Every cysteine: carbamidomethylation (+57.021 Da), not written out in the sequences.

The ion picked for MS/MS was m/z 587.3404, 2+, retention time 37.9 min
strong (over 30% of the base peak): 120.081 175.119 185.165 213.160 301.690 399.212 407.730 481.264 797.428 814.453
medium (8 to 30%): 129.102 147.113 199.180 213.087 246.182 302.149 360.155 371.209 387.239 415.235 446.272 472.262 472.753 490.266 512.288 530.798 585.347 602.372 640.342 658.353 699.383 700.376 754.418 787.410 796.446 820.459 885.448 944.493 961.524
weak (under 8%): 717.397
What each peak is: 175.119 y_1 +R; 602.372 y_5; 301.690 y_5^2+; 717.397 y_6 +D; 814.453 y_7 +P; 407.730 y_7^2+; 961.524 y_8 +F; 481.264 y_8^2+; 530.798 y_9^2+ +V; 213.160 b_2 +LV; 472.262 y_4-NH3; 585.347 y_5-NH3; 699.383 y_6-H2O; 700.376 y_6-NH3; 796.446 y_7-H2O; 797.428 y_7-NH3; 944.493 y_8-NH3; 472.753 y_8-NH3^2+; 185.165 a_2; 213.087 int(PD); 360.155 int(FPD); 640.342 int(PDLGTR); 120.081 immonium F
Rank 1: LVFPDLGTRR (almost certain)
Mods: none
Error: -0.3 ppm

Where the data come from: Conditions of this sample: run type: standard. Peptides were fragmented with HCD. Origin: chemical peptide synthesis.